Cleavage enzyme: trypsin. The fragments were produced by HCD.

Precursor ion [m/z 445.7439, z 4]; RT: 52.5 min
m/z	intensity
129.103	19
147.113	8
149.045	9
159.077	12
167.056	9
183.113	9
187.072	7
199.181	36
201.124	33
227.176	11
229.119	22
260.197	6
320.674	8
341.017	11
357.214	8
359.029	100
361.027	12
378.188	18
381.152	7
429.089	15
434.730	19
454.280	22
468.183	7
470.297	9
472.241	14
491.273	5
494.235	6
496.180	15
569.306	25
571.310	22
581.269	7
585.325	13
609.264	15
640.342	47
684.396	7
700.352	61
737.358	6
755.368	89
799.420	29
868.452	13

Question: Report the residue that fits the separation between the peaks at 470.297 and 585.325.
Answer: Taking the difference yields 115.028, in agreement with aspartate (D), residue mass 115.027.

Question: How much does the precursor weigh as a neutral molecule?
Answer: 1778.946 Da = 4 × (m/z − 1.00728).

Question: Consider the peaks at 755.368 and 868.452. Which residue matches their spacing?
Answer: Subtraction gives 113.084, which matches the residue mass of leucine or isoleucine (L/I) (113.084).

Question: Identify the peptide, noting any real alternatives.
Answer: DLKLDN(deam)VLLDADGHIK (confidence 99%)

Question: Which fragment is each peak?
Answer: 755.368 [y7], 700.352 [b6], 640.342 [y6], 199.181 [LL-CO internal], 201.124 [a2], 799.420 [b7], 569.306 [y5], 229.119 [b2], 454.280 [y4], 434.730 [y8++], 129.103 [y1-H2O], 378.188 [y7++], 472.241 [KLDN(deam) internal], 868.452 [y8], 585.325 [b5], 159.077 [DA-CO internal], 227.176 [LL internal], 470.297 [b4], 320.674 [y6++], 357.214 [b3], 147.113 [y1], 187.072 [DA internal], 381.152 [ADGH internal], 260.197 [y2], 737.358 [y7-H2O], 491.273 [y9++]

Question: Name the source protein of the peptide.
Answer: Protein kinase C zeta type (PRKCZ, Q05513), residues 376 to 391.

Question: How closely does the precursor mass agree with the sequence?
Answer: Computed m/z 445.7426, giving +2.8 ppm error.

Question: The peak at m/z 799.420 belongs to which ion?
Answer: The peak at m/z 799.420 belongs to b7, i.e. the first 7 residues (DLKLDNV), charge 1+.